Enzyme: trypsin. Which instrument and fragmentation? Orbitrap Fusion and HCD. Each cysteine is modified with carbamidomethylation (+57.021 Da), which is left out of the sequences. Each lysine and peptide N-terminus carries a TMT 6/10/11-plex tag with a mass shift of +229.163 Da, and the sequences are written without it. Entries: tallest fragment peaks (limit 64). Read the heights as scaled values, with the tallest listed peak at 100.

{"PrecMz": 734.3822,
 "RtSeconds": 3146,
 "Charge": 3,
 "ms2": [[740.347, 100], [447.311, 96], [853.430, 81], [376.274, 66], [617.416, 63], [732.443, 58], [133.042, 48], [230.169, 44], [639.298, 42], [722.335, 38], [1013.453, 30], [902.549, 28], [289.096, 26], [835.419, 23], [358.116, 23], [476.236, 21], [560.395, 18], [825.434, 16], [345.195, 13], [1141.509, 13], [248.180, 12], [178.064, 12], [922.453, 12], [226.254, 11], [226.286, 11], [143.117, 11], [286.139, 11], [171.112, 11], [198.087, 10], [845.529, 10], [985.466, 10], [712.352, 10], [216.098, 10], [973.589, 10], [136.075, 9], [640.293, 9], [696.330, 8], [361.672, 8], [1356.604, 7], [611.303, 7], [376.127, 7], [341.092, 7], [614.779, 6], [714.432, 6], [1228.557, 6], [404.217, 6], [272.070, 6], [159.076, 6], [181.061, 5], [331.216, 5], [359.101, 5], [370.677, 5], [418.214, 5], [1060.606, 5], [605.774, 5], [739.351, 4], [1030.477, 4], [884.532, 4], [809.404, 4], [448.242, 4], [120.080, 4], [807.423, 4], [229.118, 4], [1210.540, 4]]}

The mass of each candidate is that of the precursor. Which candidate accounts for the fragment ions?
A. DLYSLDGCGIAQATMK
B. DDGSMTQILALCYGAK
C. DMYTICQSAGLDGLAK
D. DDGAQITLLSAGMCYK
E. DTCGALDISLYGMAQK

Select C (DMYTICQSAGLDGLAK). Match counts for b and y ions: 3 for A, 3 for B, 18 for C, 3 for D and 2 for E.

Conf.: 0.99
Explained peaks: {"740.35": "b4", "447.31": "y2", "853.43": "b5", "376.27": "y1", "617.42": "y4", "732.44": "y5", "133.04": "immonium C(cam)", "230.17": "intact tag", "639.30": "b3", "722.34": "b4-H2O", "1013.45": "b6", "902.55": "y7", "289.10": "int CQ", "835.42": "b5-H2O", "358.12": "int CQS-H2O", "476.24": "b2", "560.40": "y3", "825.43": "a5", "345.20": "b1", "1141.51": "b7", "143.12": "int GL-CO", "286.14": "int GLD", "171.11": "int GL", "198.09": "int QS-H2O", "845.53": "y6", "985.47": "a6", "712.35": "a4", "216.10": "int QS", "973.59": "y8", "136.08": "immonium Y", "1356.60": "b10", "611.30": "a3", "376.13": "int CQS", "714.43": "y5-H2O", "1228.56": "b8", "159.08": "int SA", "1060.61": "y9", "884.53": "y7-H2O", "448.24": "a2", "229.12": "int LD", "1210.54": "b8-H2O"}